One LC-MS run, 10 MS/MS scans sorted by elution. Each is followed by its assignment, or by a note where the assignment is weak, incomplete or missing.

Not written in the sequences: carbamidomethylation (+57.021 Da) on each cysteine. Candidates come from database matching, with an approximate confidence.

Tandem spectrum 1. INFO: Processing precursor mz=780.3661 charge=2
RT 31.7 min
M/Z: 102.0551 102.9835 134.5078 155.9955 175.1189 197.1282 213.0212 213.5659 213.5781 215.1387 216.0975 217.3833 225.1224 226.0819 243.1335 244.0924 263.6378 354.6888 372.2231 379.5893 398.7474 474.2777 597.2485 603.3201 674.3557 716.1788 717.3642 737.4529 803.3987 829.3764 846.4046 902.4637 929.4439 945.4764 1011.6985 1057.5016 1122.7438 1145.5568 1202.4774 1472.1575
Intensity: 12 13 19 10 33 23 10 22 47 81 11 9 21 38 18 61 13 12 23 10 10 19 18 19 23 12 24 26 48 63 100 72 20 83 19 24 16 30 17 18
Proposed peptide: ELENEVENEQK[Carbamyl]R
Confidence in the match: 0.90
Next best: nothing close
What each peak is: 846.4046 is y6; 945.4764 is y7; 215.1387 is a2; 829.3764 is y6-17; 244.0924 is internal EN; 226.0819 is internal EN-18; 175.1189 is y1; 717.3642 is y5; 225.1224 is b2-18; 474.2777 is y3; 603.3201 is y4; 243.1335 is b2; 597.2485 is b5-18; 102.0551 is a1; 216.0975 is internal EN-28

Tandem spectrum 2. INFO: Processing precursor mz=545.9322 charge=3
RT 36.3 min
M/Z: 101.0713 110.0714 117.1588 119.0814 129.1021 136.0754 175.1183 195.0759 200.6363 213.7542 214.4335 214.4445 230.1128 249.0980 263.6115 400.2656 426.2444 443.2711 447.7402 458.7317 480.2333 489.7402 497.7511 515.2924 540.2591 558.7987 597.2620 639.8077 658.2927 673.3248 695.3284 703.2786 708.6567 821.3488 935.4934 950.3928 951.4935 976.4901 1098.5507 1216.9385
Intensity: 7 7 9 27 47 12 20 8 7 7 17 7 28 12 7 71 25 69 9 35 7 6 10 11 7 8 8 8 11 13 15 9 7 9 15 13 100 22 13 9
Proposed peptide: TQQHYYEK[Acetyl]DPKR at M+1
Confidence in the match: 0.99
Next best: nothing close
What each peak is: 400.2656 is y3; 230.1128 is b2; 175.1183 is y1; 950.3928 is b7; 136.0754 is immonium Y; 658.2927 is b5; 515.2924 is y4; 821.3488 is b6; 101.0713 is immonium Q; 110.0714 is immonium H; 200.6363 is y3(2+)

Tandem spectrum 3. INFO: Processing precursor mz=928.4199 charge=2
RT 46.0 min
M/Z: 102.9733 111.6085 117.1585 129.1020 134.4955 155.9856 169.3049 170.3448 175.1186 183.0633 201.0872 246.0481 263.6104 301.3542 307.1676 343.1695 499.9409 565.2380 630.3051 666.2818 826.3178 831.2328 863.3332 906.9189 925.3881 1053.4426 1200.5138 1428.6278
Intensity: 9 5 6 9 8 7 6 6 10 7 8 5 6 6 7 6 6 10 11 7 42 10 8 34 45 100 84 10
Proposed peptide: EALGGGK[Acetyl]FGAVCTCTER at M+1
Confidence in the match: 0.99
Next best: nothing close
What each peak is: 1053.4426 is y9; 1200.5138 is y10; 925.3881 is y7; 826.3178 is y6; 175.1186 is y1; 565.2380 is y4; 201.0872 is b2; 666.2818 is y5

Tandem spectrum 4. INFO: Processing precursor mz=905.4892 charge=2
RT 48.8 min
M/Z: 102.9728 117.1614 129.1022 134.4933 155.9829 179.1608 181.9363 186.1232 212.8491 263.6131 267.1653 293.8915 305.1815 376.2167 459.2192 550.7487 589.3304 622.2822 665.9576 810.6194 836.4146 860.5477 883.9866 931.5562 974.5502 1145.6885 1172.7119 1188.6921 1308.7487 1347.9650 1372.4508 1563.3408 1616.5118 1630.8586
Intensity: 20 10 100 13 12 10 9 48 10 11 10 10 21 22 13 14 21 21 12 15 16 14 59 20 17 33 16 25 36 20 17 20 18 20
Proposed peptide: SDAGK[Acetyl]YTITLKNVAGTK at M+1
Confidence in the match: 0.90
Next best: nothing close
What each peak is: 129.1022 is y1-18; 1308.7487 is y12; 1145.6885 is y11; 376.2167 is y4; 305.1815 is y3; 589.3304 is y6; 931.5562 is y9

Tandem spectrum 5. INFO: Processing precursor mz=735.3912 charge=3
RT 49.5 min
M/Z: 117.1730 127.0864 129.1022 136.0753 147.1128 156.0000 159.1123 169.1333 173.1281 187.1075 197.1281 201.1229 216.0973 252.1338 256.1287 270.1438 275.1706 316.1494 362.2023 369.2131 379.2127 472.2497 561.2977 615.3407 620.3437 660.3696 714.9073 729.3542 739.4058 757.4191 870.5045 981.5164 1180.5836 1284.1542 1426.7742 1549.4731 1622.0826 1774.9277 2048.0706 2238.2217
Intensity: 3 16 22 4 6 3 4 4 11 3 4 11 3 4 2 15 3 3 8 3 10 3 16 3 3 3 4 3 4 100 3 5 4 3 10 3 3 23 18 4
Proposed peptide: ISSVSEVMKDSK[Acetyl]LPVAQSQK at M+1
Confidence in the match: 0.65
Next best: ISSVSEVMK[Acetyl]DSKLPVAQSQK at M+1, probability 0.25
The site of the modification is ambiguous.
What each peak is (best match): 757.4191 is y7; 129.1022 is y1-18; 561.2977 is y5; 270.1438 is b3-18; 173.1281 is a2; 201.1229 is b2; 379.2127 is y7(2+); 362.2023 is y3; 147.1128 is y1; 159.1123 is internal SV-28; 197.1281 is internal PV; 169.1333 is internal PV-28; 739.4058 is y7-18; 870.5045 is y8; 660.3696 is y6; 369.2131 is b4-18; 316.1494 is internal VSE; 472.2497 is y4-18; 275.1706 is y2; 216.0973 is internal QS; 187.1075 is internal SV

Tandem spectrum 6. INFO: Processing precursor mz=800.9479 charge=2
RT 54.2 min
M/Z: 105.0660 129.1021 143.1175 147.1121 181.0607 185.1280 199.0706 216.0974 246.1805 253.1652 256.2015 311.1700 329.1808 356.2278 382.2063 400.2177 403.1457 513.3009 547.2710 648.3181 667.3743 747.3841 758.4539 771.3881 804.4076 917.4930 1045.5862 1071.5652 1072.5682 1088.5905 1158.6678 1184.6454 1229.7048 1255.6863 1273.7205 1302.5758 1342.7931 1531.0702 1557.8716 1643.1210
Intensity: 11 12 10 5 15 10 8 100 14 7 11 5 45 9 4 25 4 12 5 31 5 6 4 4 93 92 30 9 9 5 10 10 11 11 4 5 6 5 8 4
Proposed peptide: SQIALK[Acetyl]LGVTADDVK at M+1
Confidence in the match: 0.99
Next best: nothing close
What each peak is: 216.0974 is b2; 804.4076 is y8; 917.4930 is y9; 329.1808 is b3; 648.3181 is y6; 400.2177 is b4; 246.1805 is y2; 513.3009 is b5; 129.1021 is y1-18; 185.1280 is internal IA; 143.1175 is immonium K(ac); 199.0706 is b2-17; 747.3841 is y7; 547.2710 is y5; 311.1700 is b3-18; 147.1121 is y1; 403.1457 is internal TADD; 382.2063 is b4-18

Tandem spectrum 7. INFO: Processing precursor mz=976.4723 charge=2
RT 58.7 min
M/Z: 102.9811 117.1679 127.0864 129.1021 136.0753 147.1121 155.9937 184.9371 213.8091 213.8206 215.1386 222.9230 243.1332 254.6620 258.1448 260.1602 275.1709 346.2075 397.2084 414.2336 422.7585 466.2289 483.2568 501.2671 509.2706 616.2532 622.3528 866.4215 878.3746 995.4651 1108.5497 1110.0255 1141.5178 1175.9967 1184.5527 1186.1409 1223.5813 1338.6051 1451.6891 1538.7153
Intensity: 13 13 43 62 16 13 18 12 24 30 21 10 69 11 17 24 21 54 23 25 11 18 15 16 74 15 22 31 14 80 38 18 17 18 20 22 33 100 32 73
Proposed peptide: LEK[Acetyl]SIDDLEDELYAQK at M+1
Confidence in the match: 0.90
Next best: nothing close
What each peak is: 1338.6051 is y11; 995.4651 is y8; 509.2706 is y4; 1538.7153 is y13; 243.1332 is b2; 129.1021 is y1-18; 346.2075 is y3; 1108.5497 is y9; 1223.5813 is y10; 1451.6891 is y12; 866.4215 is y7; 622.3528 is y5; 215.1386 is a2; 275.1709 is y2; 258.1448 is y2-17; 136.0753 is immonium Y; 147.1121 is y1

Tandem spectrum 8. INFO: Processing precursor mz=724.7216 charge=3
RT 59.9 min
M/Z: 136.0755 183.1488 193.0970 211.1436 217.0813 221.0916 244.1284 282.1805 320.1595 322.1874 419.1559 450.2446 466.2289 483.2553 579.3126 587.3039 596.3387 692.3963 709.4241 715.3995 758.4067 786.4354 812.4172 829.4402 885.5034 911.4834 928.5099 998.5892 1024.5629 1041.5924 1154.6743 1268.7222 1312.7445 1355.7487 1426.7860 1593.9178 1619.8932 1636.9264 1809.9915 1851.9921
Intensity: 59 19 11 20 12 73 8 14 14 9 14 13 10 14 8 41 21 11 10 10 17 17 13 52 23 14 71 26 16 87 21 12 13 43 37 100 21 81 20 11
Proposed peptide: YGVSEPLASNIIVAK[Carbamyl]HQFR
Confidence in the match: 0.90
Next best: nothing close
What each peak is: 1041.5924 is y8; 1636.9264 is y14; 221.0916 is b2; 928.5099 is y7; 136.0755 is immonium Y; 829.4402 is y6; 1355.7487 is y11; 587.3039 is y4; 1426.7860 is y12; 1154.6743 is y9; 596.3387 is internal PLASNI; 1619.8932 is y14-17; 211.1436 is internal PL; 183.1488 is internal PL-28; 758.4067 is y5; 1024.5629 is y8-17; 320.1595 is b3; 483.2553 is internal PLASN; 282.1805 is internal PLA; 911.4834 is y7-17; 812.4172 is y6-17; 450.2446 is y3; 1268.7222 is y10; 217.0813 is internal SE; 193.0970 is a2; 322.1874 is y2; 244.1284 is internal GVS

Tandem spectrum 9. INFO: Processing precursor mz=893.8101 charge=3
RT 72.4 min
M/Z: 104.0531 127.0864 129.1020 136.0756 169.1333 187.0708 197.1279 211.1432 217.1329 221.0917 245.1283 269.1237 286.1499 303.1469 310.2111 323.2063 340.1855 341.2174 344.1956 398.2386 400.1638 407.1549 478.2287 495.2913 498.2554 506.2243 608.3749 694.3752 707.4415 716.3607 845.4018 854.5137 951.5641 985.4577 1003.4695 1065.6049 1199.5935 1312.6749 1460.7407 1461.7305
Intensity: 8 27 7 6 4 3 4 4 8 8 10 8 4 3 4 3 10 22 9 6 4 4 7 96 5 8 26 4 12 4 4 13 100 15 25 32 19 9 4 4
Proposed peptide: YGVGEPLESAPVLMK[Acetyl]NPFVLPGPPK at M+1
Confidence in the match: 0.99
Next best: nothing close
What each peak is: 951.5641 is y9; 495.2913 is y5; 1065.6049 is y10; 608.3749 is y6; 1003.4695 is b10; 341.2174 is y3; 1199.5935 is b12; 985.4577 is b10-18; 854.5137 is y8; 707.4415 is y7; 245.1283 is internal PF; 340.1855 is internal EPL; 1312.6749 is b13; 344.1956 is internal PFV; 217.1329 is internal PF-28; 104.0531 is immonium M; 221.0917 is b2; 506.2243 is b5; 129.1020 is y1-18; 478.2287 is a5; 398.2386 is y4; 136.0756 is immonium Y; 498.2554 is internal PLESA; 845.4018 is b8; 716.3607 is b7; 310.2111 is internal PVL; 169.1333 is internal PV-28; 197.1279 is internal PV; 211.1432 is internal PL; 187.0708 is internal GE; 323.2063 is y3-18

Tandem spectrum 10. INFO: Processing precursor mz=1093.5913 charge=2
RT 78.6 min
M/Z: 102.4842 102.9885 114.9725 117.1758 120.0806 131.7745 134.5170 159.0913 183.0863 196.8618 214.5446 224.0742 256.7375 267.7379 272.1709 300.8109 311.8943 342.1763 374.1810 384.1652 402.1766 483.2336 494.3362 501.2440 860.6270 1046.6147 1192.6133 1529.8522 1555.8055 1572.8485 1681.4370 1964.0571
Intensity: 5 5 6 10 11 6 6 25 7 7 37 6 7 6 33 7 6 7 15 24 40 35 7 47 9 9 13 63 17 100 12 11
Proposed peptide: SAGWVIPIGLLFCK[Acetyl]LSEPR at M+1
Confidence in the match: 0.60
Next best: nothing close
What each peak is: 501.2440 is b5; 402.1766 is b4; 483.2336 is b5-18; 272.1709 is y2; 159.0913 is immonium W; 384.1652 is b4-18; 374.1810 is a4; 120.0806 is immonium F; 494.3362 is internal PIGLL

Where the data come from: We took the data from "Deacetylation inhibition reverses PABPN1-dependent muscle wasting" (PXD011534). The sample analysed here came from Mus musculus. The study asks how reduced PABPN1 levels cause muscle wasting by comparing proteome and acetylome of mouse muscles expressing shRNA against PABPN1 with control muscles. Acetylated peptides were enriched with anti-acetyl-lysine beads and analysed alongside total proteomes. Conditions of this sample: genotype: PABPN1 knockdown (shRNA); extract: acetyl-lysine peptide enrichment. Enzyme used for proteolysis: trypsin. The mass spectrometer was Q Exactive.